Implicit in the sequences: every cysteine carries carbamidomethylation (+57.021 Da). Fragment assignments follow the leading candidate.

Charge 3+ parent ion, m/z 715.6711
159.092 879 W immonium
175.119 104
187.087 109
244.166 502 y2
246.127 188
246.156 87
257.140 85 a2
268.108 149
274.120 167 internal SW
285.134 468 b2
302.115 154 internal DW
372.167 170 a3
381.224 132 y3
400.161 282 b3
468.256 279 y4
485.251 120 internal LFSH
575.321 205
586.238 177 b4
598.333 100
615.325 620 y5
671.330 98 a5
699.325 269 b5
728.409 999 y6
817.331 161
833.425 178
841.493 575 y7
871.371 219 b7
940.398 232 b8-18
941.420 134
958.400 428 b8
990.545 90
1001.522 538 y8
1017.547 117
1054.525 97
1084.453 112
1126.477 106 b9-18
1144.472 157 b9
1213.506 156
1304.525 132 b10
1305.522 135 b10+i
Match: FHDWIGDSWCILFSHPK
How sure: 0.99
PTMs: only the fixed ones
Elemental formula: C102H137N25O25S
Precursor error: -1.1 ppm
Explained intensity: 80%
Backbone bonds with an ion: 13 of 16
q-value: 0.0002
Precursor neutral mass: 2143.991 Da

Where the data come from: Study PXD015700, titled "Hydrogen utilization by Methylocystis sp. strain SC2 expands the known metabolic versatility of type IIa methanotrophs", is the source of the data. Origin (species): Methylocystis hydrogenophila. Recorded for this sample: strain: SC2; material: cells. Proteolysis: trypsin. The data come from Q Exactive.